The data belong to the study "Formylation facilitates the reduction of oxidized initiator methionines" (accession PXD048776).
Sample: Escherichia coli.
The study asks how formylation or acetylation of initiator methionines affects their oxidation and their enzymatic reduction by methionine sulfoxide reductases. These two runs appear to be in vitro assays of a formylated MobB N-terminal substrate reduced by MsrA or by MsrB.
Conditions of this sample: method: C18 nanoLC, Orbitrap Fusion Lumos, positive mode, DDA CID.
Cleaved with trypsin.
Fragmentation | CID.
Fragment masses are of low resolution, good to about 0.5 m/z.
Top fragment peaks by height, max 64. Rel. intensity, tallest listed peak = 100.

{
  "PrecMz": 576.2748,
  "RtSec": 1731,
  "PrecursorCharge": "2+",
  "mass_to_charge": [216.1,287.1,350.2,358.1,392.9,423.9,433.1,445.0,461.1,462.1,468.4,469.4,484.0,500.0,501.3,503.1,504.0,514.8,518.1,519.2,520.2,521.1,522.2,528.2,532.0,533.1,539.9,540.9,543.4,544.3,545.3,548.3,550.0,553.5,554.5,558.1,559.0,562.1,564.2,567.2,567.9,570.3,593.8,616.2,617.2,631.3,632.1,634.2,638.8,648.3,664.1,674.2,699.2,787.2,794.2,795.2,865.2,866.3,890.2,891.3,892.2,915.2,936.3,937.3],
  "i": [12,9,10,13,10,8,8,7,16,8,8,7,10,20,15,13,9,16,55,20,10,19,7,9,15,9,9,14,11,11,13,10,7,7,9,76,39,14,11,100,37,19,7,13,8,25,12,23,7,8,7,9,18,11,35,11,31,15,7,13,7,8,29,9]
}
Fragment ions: 461.1 -> y4, 518.1 -> y5, 631.3 -> y6, 794.2 -> y7, 865.2 -> y8, 433.1 -> y8++, 936.3 -> y9, 216.1 -> b2, 287.1 -> b3, 358.1 -> b4, 521.1 -> b5, 634.2 -> b6, 503.1 -> b5-H2O, 616.2 -> b6-H2O, 674.2 -> b7-NH3, 787.2 -> b8-H2O, 567.2 -> precursor-H2O++, 522.2 -> b5 isotope, 632.1 -> y6 isotope, 795.2 -> y7 isotope, 866.3 -> y8 isotope, 937.3 -> y9 isotope
Potential peptides:
1. NTAAYIGNGDR [99%]
Matched intensity: 46%